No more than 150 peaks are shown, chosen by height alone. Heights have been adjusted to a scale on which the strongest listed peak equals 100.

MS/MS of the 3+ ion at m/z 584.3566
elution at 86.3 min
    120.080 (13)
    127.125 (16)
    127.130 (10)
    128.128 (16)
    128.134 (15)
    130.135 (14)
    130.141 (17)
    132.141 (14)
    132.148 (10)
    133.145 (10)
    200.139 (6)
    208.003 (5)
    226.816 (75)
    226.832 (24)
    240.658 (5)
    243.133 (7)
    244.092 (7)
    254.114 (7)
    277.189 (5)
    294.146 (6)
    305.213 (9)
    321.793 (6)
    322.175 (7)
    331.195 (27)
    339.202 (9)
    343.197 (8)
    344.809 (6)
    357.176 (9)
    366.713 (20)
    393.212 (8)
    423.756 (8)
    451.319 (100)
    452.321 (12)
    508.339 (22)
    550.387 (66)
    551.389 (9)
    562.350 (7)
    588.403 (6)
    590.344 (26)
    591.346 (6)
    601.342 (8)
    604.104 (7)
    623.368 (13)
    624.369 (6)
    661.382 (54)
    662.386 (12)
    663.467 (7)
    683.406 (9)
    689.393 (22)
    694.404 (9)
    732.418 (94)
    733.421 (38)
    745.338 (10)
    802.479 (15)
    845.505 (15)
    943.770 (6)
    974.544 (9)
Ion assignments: reporter ion at 127.125, reporter ion at 127.130, reporter ion at 128.128, reporter ion at 128.134, reporter ion at 130.135, reporter ion at 130.141, reporter ion at 132.141, reporter ion at 132.148, reporter ion at 133.145, internal-IE at 243.133, internal-EN at 244.092, intact tag at 305.213, internal-IEN at 357.176, y1 at 451.319, y1 M+1 at 452.321, y2 at 550.387, y2 M+1 at 551.389, a3 at 562.350, b3 at 590.344, b3 M+1 at 591.346, b4 at 661.382, b4 M+1 at 662.386, y3 at 663.467, b5 at 732.418, b5 M+1 at 733.421, b6 at 845.505, b7 at 974.544
Proposed peptide: (+304.21)-N(+0.98)GLAAIENLVK(+304.21) 98%
Theoretical neutral mass: 1750.0486 Da | Mass error: -0.3 ppm | Explained intensity: 62% | Backbone bonds with an ion: 8 of 10 | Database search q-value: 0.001 | Protein match: Isopentenyl-diphosphate delta-isomerase (fni, Q6MMK2) | Position in protein: 179-189 | Organism: Bdellovibrio bacteriovorus | Precursor neutral mass: 1750.048 Da

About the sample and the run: Protease for the digest: trypsin. Instrument of acquisition: Orbitrap Fusion Lumos.